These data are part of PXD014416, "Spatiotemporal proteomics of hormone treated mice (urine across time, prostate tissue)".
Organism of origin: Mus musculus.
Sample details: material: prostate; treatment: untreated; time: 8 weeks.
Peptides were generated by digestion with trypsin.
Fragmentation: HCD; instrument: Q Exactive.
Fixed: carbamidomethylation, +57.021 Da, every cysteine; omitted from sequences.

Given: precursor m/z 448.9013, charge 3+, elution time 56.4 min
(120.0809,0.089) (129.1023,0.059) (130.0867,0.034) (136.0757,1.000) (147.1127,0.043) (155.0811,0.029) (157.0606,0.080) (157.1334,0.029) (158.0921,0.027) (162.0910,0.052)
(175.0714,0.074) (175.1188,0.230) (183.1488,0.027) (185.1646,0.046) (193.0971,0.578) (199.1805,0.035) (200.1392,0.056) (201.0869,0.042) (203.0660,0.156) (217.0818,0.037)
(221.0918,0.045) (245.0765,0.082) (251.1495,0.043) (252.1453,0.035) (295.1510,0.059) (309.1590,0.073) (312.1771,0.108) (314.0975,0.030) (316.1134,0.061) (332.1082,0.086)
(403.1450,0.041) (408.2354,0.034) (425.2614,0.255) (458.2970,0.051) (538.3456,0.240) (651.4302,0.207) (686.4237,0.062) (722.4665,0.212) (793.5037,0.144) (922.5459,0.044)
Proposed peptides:
1. GYSDEAALILHR | 99%
Elemental formula: C59H93N17O19 | Calculated mass: 1343.6834 Da | Share of listed intensity explained: 83% | Bonds covered: 9 of 11 | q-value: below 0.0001 | Order not fixed by the main ion series: G1-Y2, S3-D4
Ions assigned: 136.0757 imm. Y | 158.0921 y(1)-NH3 | 175.0714 internal-SD-CO | 175.1188 y(1) | 193.0971 a(2) | 201.0869 internal-EA | 203.0660 internal-SD | 217.0818 internal-DE-CO | 221.0918 b(2) | 245.0765 internal-DE | 251.1495 internal-LH | 295.1510 y(2)-NH3 | 312.1771 y(2) | 314.0975 internal-SDE-H2O | 316.1134 internal-DEA | 332.1082 internal-SDE | 403.1450 internal-SDEA | 408.2354 y(3)-NH3 | 425.2614 y(3) | 538.3456 y(4) | 651.4302 y(5) | 722.4665 y(6) | 793.5037 y(7) | 922.5459 y(8)